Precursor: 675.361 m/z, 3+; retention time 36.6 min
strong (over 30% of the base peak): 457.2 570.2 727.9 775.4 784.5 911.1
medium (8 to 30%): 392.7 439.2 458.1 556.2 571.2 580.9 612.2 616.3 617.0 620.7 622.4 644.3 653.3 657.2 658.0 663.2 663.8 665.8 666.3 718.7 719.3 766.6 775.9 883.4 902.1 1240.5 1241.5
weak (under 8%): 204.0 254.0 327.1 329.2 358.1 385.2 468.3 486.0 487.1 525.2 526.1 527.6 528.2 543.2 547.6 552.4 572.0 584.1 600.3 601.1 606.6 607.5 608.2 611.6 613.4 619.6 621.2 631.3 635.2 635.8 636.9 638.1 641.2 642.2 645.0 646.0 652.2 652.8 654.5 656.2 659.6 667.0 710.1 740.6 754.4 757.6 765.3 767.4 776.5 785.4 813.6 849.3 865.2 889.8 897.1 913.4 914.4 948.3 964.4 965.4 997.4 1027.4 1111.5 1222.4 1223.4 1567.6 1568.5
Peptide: QVVADQLENGGEITLPGVGK
Confidence: 0.99
Mods: none | Bonds covered: 10 of 19 | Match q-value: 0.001 | Order taken from the database: Q1-V3, A4-Q6, I13-T14, P16-V18, G19-K20
Peaks accounted for:
* 457.2 = y5
* 775.4 = b15-H2O 2+
* 727.9 = b14 2+
* 911.1 = b18 2+
* 784.5 = y8
* 570.2 = y6
* 620.7 = b12 2+
* 1240.5 = b12
* 718.7 = b14-H2O 2+
* 458.1 = y5 M+1
* 1241.5 = b12 M+1
* 653.3 = y7-H2O
* 902.1 = b18-H2O 2+
* 392.7 = y8 2+
* 883.4 = b8
* 556.2 = b11 2+
* 612.2 = b12-H2O 2+ or b12-NH3 2+
* 439.2 = y5-H2O
* 785.4 = y8 M+1
* 641.2 = b6
* 754.4 = b7
* 1567.6 = b15
* 1111.5 = b11
* 997.4 = b9
* 204.0 = y2
* 635.8 = y13 2+
* 1568.5 = b15 M+1
* 327.1 = b3
* 642.2 = b6 M+1
* 913.4 = y9
* 1027.4 = y11

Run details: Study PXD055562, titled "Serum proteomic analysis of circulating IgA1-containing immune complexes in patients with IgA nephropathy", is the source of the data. Conditions of this sample: organism: Homo sapiens; material: blood serum; extract: polymeric IgA1 fraction. The proteins were cleaved with trypsin. The peptides were measured on LTQ Orbitrap Velos. Fragment masses are of low resolution, good to about 0.5 m/z.